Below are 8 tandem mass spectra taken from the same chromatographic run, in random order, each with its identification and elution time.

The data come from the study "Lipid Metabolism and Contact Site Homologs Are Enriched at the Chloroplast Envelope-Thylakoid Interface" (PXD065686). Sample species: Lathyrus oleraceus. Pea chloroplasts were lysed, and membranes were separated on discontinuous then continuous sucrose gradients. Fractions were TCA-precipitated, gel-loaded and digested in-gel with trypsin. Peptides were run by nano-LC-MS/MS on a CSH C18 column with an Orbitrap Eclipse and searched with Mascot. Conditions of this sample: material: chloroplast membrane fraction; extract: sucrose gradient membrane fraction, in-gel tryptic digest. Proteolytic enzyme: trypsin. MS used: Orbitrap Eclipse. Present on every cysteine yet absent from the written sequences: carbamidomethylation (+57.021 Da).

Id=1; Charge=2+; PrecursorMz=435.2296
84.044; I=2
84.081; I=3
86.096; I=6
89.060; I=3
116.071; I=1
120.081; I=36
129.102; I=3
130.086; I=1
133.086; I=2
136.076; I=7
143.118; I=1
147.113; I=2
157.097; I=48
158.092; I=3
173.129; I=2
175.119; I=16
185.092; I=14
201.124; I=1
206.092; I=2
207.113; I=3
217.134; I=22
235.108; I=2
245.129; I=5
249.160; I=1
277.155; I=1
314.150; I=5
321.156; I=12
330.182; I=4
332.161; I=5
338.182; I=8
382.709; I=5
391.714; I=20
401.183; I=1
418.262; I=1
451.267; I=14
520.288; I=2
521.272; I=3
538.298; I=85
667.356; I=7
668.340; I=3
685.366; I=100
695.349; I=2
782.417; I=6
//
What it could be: {"SPFSLYR": 0.99}
Annotated peaks: 175.119 [y1 +R] | 338.182 [y2 +Y] | 451.267 [y3 +L] | 538.298 [y4 +S] | 685.366 [y5 +F] | 782.417 [y6 +P] | 391.714 [y6^2+] | 185.092 [b2 +SP] | 332.161 [b3 +F] | 158.092 [y1-NH3] | 321.156 [y2-NH3] | 520.288 [y4-H2O] | 521.272 [y4-NH3] | 667.356 [y5-H2O] | 668.340 [y5-NH3] | 382.709 [y6-H2O^2+] | 314.150 [b3-H2O] | 401.183 [b4-H2O] | 157.097 [a2] | 173.129 [int(SL-CO)] | 201.124 [int(SL)] | 207.113 [int(FS-CO)] | 217.134 [int(PF-CO)] | 235.108 [int(FS)] | 245.129 [int(PF)] | 249.160 [int(LY-CO)] | 277.155 [int(LY)] | 86.096 [imm. L/I] | 120.081 [imm. F] | 136.076 [imm. Y]
RT (min): 50.0

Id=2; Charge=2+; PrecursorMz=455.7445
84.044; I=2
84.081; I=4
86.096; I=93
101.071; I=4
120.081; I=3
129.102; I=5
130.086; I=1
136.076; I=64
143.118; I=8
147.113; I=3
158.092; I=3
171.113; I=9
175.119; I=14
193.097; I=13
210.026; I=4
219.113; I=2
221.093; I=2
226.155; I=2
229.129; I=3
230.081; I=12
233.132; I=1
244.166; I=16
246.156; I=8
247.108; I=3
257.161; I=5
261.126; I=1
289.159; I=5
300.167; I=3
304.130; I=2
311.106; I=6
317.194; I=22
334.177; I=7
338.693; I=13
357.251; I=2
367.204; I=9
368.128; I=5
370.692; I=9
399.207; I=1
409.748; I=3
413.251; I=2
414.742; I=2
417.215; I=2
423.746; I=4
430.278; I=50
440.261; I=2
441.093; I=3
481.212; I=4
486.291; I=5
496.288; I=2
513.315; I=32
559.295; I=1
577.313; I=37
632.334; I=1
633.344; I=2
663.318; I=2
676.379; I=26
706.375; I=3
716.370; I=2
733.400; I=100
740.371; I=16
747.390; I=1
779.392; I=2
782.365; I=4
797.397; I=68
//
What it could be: {"IGYM[Oxidation]LAAR": 0.99}
Annotated peaks: 175.119 [y1 +R] | 246.156 [y2 +A] | 317.194 [y3 +A] | 430.278 [y4 +L] | 577.313 [y5 +M[Oxidation]] | 289.159 [y5^2+] | 740.371 [y6 +Y] | 370.692 [y6^2+] | 797.397 [y7 +G] | 399.207 [y7^2+] | 171.113 [b2 +IG] | 334.177 [b3 +Y] | 481.212 [b4 +M[Oxidation]] | 158.092 [y1-NH3] | 229.129 [y2-NH3] | 300.167 [y3-NH3] | 413.251 [y4-NH3] | 513.315 [y5-CH4SO] | 257.161 [y5-CH4SO^2+] | 676.379 [y6-CH4SO] | 338.693 [y6-CH4SO^2+] | 733.400 [y7-CH4SO] | 367.204 [y7-CH4SO^2+] | 417.215 [b4-CH4SO] | 143.118 [a2] | 423.746 [parent-CH4SO^2+] | 193.097 [int(GY-CO)] | 221.093 [int(GY)] | 233.132 [int(M[Oxidation]L-CO)] | 261.126 [int(M[Oxidation]L)] | 311.106 [int(YM[Oxidation])] | 368.128 [int(GYM[Oxidation])] | 86.096 [imm. L/I] | 136.076 [imm. Y]
RT (min): 35.0

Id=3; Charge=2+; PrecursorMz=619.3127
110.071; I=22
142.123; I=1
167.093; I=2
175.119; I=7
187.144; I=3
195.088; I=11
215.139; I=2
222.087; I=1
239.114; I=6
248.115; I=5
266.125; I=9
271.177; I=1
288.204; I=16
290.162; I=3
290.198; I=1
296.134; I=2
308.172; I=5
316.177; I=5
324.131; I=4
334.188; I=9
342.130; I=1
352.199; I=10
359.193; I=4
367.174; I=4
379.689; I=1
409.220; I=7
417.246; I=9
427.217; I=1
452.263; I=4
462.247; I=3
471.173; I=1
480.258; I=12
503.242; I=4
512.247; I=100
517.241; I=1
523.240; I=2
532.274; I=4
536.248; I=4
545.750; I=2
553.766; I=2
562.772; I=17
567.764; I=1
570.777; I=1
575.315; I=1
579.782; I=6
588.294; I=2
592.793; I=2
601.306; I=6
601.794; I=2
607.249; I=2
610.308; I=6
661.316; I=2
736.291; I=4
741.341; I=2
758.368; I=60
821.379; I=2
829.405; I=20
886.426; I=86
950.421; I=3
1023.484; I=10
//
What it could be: {"LTHGAPEDEIR": 0.99}
Annotated peaks: 175.119 [y1 +R] | 288.204 [y2 +I] | 417.246 [y3 +E] | 532.274 [y4 +D] | 661.316 [y5 +E] | 758.368 [y6 +P] | 379.689 [y6^2+] | 829.405 [y7 +A] | 886.426 [y8 +G] | 1023.484 [y9 +H] | 512.247 [y9^2+] | 562.772 [y10^2+ +T] | 215.139 [b2 +LT] | 352.199 [b3 +H] | 409.220 [b4 +G] | 480.258 [b5 +A] | 821.379 [b8 +PED] | 950.421 [b9 +E] | 271.177 [y2-NH3] | 741.341 [y6-NH3] | 503.242 [y9-H2O^2+] | 553.766 [y10-H2O^2+] | 334.188 [b3-H2O] | 462.247 [b5-H2O] | 187.144 [a2] | 452.263 [a5] | 610.308 [parent-H2O^2+] | 167.093 [int(HG-CO)] | 195.088 [int(HG)] | 239.114 [int(TH)] | 266.125 [int(HGA)] | 296.134 [int(THG)] | 342.130 [int(PED)] | 367.174 [int(THGA)] | 471.173 [int(PEDE)] | 110.071 [imm. H]
RT (min): 18.2

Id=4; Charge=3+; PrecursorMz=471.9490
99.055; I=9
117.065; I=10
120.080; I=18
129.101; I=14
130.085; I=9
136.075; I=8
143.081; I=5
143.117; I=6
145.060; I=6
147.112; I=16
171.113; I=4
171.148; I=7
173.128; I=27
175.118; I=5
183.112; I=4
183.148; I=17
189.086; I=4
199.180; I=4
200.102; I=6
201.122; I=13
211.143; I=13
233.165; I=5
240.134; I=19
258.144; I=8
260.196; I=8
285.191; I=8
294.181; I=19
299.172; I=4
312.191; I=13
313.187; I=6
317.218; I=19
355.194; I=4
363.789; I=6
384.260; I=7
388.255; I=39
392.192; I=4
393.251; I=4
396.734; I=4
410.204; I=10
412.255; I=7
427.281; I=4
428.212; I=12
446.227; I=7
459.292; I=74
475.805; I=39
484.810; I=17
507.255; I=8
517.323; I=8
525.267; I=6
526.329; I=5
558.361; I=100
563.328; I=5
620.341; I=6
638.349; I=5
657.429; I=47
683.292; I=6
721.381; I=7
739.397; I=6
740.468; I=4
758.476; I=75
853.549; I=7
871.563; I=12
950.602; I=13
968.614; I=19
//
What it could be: {"GSLSTPLTVVAAGLK": 0.99}
Annotated peaks: 147.112 [y1 +K] | 260.196 [y2 +L] | 317.218 [y3 +G] | 388.255 [y4 +A] | 459.292 [y5 +A] | 558.361 [y6 +V] | 657.429 [y7 +V] | 758.476 [y8 +T] | 871.563 [y9 +L] | 968.614 [y10 +P] | 484.810 [y10^2+] | 145.060 [b2 +GS] | 258.144 [b3 +L] | 446.227 [b5 +ST] | 129.101 [y1-H2O] | 130.085 [y1-NH3] | 740.468 [y8-H2O] | 853.549 [y9-H2O] | 427.281 [y9-H2O^2+] | 950.602 [y10-H2O] | 475.805 [y10-H2O^2+] | 526.329 [y11-H2O^2+] | 240.134 [b3-H2O] | 428.212 [b5-H2O] | 525.267 [b6-H2O] | 638.349 [b7-H2O] | 739.397 [b8-H2O] | 117.065 [a2] | 143.081 [int(AA)] | 143.117 [int(VA-CO)] | 171.113 [int(VA)] | 173.128 [int(SL-CO)] | 183.112 [int(SL-H2O)] | 183.148 [int(PL-CO)] | 189.086 [int(ST)] | 200.102 [int(AAG)] | 201.122 [int(SL)] | 211.143 [int(PL)] | 294.181 [int(TPL-H2O)] | 299.172 [int(VAAG)] | 312.191 [int(TPL)] | 313.187 [int(AAGL)]
RT (min): 86.8

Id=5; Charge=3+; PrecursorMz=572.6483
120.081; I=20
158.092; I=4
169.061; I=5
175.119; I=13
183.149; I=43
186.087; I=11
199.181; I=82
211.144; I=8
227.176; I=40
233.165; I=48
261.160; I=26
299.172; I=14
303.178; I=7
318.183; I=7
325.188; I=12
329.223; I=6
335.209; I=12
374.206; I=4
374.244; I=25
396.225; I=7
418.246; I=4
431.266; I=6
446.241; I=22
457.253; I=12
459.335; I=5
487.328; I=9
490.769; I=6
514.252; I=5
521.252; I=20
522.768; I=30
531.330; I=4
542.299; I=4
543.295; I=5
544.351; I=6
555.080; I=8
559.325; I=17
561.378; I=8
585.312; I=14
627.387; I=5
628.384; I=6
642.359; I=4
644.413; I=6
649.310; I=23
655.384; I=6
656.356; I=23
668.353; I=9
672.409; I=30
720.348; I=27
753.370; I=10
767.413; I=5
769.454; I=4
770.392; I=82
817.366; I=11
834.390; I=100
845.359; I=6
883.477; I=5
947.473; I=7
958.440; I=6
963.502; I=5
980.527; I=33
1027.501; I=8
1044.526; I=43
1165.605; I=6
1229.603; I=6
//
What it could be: {"IIFIGQPINAQM[Oxidation]AQR": 0.99}
Annotated peaks: 175.119 [y1 +R] | 303.178 [y2 +Q] | 521.252 [y4 +M[Oxidation]A] | 649.310 [y5 +Q] | 720.348 [y6 +A] | 834.390 [y7 +N] | 947.473 [y8 +I] | 1044.526 [y9 +P] | 522.768 [y9^2+] | 1229.603 [y11 +GQ] | 227.176 [b2 +II] | 374.244 [b3 +F] | 487.328 [b4 +I] | 544.351 [b5 +G] | 672.409 [b6 +Q] | 769.454 [b7 +P] | 158.092 [y1-NH3] | 457.253 [y4-CH4SO] | 585.312 [y5-CH4SO] | 770.392 [y7-CH4SO] | 817.366 [y7-NH3] | 883.477 [y8-CH4SO] | 980.527 [y9-CH4SO] | 1027.501 [y9-NH3] | 490.769 [y9-CH4SO^2+] | 514.252 [y9-NH3^2+] | 1165.605 [y11-CH4SO] | 655.384 [b6-NH3] | 199.181 [a2] | 459.335 [a4] | 644.413 [a6] | 183.149 [int(PI-CO)] | 186.087 [int(GQ)] | 211.144 [int(PI)] | 233.165 [int(IF-CO)] | 261.160 [int(IF)] | 299.172 [int(IGQ)] | 318.183 [int(FIG)] | 325.188 [int(PIN)] | 396.225 [int(IGQP)] | 431.266 [int(IFIG)] | 446.241 [int(FIGQ)] | 120.081 [imm. F]
RT (min): 73.2

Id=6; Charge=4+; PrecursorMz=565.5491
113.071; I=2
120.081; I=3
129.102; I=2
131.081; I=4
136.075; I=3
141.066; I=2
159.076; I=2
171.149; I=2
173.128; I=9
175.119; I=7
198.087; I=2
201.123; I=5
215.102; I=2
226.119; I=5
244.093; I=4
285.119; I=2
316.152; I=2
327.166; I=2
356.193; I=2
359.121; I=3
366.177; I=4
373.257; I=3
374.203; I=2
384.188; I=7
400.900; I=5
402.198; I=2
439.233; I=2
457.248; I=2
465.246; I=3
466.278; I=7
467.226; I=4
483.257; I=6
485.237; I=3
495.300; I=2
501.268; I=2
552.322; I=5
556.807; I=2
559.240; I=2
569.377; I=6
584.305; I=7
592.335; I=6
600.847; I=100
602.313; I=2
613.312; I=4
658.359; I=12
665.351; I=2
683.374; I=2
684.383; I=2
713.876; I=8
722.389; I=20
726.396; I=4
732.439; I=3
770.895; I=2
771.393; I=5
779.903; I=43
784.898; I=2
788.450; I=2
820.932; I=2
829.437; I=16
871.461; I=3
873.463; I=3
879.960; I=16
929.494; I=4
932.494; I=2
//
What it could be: {"GTGSVVTVDQDPNTRYPVVVR": 0.99}
Annotated peaks: 175.119 [y1 +R] | 373.257 [y3 +VV] | 569.377 [y5 +PV] | 732.439 [y6 +Y] | 495.300 [y8^2+ +TR] | 552.322 [y9^2+ +N] | 600.847 [y10^2+ +P] | 400.900 [y10^3+] | 658.359 [y11^2+ +D] | 722.389 [y12^2+ +Q] | 779.903 [y13^2+ +D] | 829.437 [y14^2+ +V] | 879.960 [y15^2+ +T] | 929.494 [y16^2+ +V] | 159.076 [b2 +GT] | 402.198 [b5 +GSV] | 501.268 [b6 +V] | 602.313 [b7 +T] | 592.335 [y10-NH3^2+] | 713.876 [y12-NH3^2+] | 770.895 [y13-H2O^2+] | 771.393 [y13-NH3^2+] | 141.066 [b2-H2O] | 198.087 [b3-H2O] | 285.119 [b4-H2O] | 384.188 [b5-H2O] | 483.257 [b6-H2O] | 584.305 [b7-H2O] | 683.374 [b8-H2O] | 131.081 [a2] | 374.203 [a5] | 173.128 [int(VT-CO)] | 201.123 [int(VT)] | 215.102 [int(VD)] | 244.093 [int(DQ)] | 316.152 [int(TVD)] | 359.121 [int(DQD)] | 136.075 [imm. Y]
RT (min): 60.0

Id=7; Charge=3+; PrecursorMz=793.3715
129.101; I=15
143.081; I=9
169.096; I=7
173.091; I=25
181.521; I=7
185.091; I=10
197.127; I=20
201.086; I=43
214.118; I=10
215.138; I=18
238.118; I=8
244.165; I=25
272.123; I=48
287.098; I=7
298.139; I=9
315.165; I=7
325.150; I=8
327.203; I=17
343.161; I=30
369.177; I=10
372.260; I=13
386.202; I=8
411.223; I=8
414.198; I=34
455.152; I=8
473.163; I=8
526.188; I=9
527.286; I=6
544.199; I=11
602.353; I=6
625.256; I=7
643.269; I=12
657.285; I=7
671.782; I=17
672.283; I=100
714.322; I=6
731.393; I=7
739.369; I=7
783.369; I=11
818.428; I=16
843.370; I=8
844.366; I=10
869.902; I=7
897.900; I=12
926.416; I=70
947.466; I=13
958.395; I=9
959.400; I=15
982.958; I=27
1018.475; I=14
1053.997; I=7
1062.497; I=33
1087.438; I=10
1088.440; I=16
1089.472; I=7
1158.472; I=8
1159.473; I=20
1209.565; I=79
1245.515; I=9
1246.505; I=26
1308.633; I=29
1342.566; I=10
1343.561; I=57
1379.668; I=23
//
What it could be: {"AEAAAIGGGDGEAVFDESETEKPK": 0.99}
Annotated peaks: 244.165 [y2 +PK] | 372.260 [y3 +K] | 602.353 [y5 +TE] | 731.393 [y6 +E] | 818.428 [y7 +S] | 947.466 [y8 +E] | 1062.497 [y9 +D] | 1209.565 [y10 +F] | 1308.633 [y11 +V] | 1379.668 [y12 +A] | 783.369 [y14^2+ +GE] | 897.900 [y17^2+ +GGD] | 926.416 [y18^2+ +G] | 982.958 [y19^2+ +I] | 1018.475 [y20^2+ +A] | 1053.997 [y21^2+ +A] | 201.086 [b2 +AE] | 272.123 [b3 +A] | 343.161 [b4 +A] | 414.198 [b5 +A] | 527.286 [b6 +I] | 129.101 [y1-H2O] | 325.150 [b4-H2O] | 173.091 [a2] | 315.165 [a4] | 386.202 [a5] | 143.081 [int(AA)] | 214.118 [int(AAA)] | 287.098 [int(GGGD)] | 327.203 [int(AAAI)]
RT (min): 54.2

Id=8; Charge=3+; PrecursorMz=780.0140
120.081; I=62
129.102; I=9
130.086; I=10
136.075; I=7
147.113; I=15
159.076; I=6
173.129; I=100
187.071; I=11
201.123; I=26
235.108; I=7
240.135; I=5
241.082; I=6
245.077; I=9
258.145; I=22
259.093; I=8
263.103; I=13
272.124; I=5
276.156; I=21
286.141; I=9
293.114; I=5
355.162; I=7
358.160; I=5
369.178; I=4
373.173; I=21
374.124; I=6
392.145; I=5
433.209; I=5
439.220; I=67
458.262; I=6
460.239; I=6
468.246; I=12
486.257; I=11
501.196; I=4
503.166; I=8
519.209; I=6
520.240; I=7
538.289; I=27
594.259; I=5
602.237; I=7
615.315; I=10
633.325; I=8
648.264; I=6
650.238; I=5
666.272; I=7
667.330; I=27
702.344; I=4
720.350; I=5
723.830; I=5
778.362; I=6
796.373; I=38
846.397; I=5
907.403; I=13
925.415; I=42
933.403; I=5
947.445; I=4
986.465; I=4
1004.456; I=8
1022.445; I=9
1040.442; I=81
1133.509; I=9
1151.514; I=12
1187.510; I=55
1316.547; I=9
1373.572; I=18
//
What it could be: {"TVGDIFSSGTGEFDEEEVYEK": 0.99}
Annotated peaks: 147.113 [y1 +K] | 276.156 [y2 +E] | 439.220 [y3 +Y] | 538.289 [y4 +V] | 667.330 [y5 +E] | 796.373 [y6 +E] | 925.415 [y7 +E] | 1040.442 [y8 +D] | 1187.510 [y9 +F] | 594.259 [y9^2+] | 1316.547 [y10 +E] | 1373.572 [y11 +G] | 201.123 [b2 +TV] | 258.145 [b3 +G] | 373.173 [b4 +D] | 486.257 [b5 +I] | 633.325 [b6 +F] | 720.350 [b7 +S] | 1151.514 [b12] | 129.102 [y1-H2O] | 130.086 [y1-NH3] | 778.362 [y6-H2O] | 907.403 [y7-H2O] | 240.135 [b3-H2O] | 355.162 [b4-H2O] | 468.246 [b5-H2O] | 615.315 [b6-H2O] | 702.344 [b7-H2O] | 846.397 [b9-H2O] | 947.445 [b10-H2O] | 1133.509 [b12-H2O] | 173.129 [a2] | 458.262 [a5] | 159.076 [int(GT)] | 187.071 [int(GE)] | 235.108 [int(FS)] | 241.082 [int(EE-H2O)] | 245.077 [int(DE)] | 259.093 [int(EE)] | 263.103 [int(FD)] | 272.124 [int(VGD)] | 286.141 [int(GDI)] | 293.114 [int(YE)] | 358.160 [int(EEV)] | 392.145 [int(EFD)] | 433.209 [int(GDIF)] | 120.081 [imm. F] | 136.075 [imm. Y]
RT (min): 84.8